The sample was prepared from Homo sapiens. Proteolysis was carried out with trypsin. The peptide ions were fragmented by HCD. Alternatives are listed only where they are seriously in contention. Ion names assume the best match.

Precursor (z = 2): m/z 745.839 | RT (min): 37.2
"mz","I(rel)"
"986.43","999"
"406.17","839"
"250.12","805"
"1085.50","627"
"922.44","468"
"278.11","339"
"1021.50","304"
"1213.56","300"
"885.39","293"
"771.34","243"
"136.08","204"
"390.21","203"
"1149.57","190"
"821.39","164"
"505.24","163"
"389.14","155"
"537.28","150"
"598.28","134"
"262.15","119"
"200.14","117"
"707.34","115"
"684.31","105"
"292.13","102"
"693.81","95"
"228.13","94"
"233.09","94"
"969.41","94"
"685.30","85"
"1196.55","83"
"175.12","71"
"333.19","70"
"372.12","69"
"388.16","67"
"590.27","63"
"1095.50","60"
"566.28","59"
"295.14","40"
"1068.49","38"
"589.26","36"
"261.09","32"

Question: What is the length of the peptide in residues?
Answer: Peptide length = 13 residues.

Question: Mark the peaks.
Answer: 175.12 -> y1+; 262.15 -> y2+; 333.19 -> y3+; 390.21 -> y4+; 537.28 -> y5+; 684.31 -> y6+; 771.34 -> y7+; 885.39 -> y8+; 986.43 -> y9+; 1085.50 -> y10+; 1213.56 -> y11+; 278.11 -> b2+; 406.17 -> b3+; 505.24 -> b4+; 707.34 -> y7-CH4SO+; 821.39 -> y8-CH4SO+; 922.44 -> y9-CH4SO+; 969.41 -> y9-NH3+; 1021.50 -> y10-CH4SO+; 1068.49 -> y10-NH3+; 1149.57 -> y11-CH4SO+; 598.28 -> y11-H2O++; 261.09 -> b2-NH3+; 388.16 -> b3-H2O+; 389.14 -> b3-NH3+; 589.26 -> b5-NH3+; 250.12 -> a2+; 200.14 -> internal QV-CO; 228.13 -> internal QV; 292.13 -> internal YQ; 136.08 -> immonium Y

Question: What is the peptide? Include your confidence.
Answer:
- NYQVTNSM(+15.99)FGASR (confidence 0.99)